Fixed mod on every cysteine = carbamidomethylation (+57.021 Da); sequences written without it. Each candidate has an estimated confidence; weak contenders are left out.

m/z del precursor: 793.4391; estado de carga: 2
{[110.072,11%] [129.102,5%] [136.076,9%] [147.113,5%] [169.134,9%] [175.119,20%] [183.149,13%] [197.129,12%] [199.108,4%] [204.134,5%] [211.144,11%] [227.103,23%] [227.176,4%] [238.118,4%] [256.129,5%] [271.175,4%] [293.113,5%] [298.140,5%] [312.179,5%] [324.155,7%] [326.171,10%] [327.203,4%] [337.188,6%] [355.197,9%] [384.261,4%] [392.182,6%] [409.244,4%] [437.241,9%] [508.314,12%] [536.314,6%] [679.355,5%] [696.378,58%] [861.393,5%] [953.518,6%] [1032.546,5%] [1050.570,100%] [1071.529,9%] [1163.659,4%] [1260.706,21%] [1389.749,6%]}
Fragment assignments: y1 +R 175.12, y8 696.38, y11 +GTV 953.52, y12 +P 1050.57, y13 +L 1163.66, y14 +P 1260.71, y15 +E 1389.75, b2 +VP 197.13, b3 +E 326.17, b5 +PL 536.31, y8-17 679.36, a2 169.13, a5 508.31, internal-PL-28 183.15, internal-PE-28 199.11, internal-PL 211.14, internal-PE 227.10, internal-PGT-18 238.12, internal-PGT 256.13, internal-PEP 324.16, internal-PPAA 337.19, internal-PGTV 355.20, internal-PEPL 437.24
Putative peptide: VPEPLPGTVPPAAGAGR (90%)
Modifications: none
Formula: C71H116N20O21
Calculated monoisotopic mass: 1584.8624 Da
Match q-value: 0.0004
Source protein: Tyrosine-protein phosphatase non-receptor type 23 (LOC118273550, A0A9R0EMW0)
Location: 731-747
Stretches of unproven order: V1-P2, G7-V9, P10-G16

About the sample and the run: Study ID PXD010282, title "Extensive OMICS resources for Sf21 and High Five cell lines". Organisms in this study: Spodoptera frugiperda and Trichoplusia ni. Sample details: strain: Sf21; material: cells; extract: tryptic peptides, high pH reversed-phase prefractionated; method: MaxQuant Andromeda peak list, HCD FTMS. The peptides result from digestion with trypsin. Fragment peaks have been charge-reduced to 1+ wherever their charge could be determined.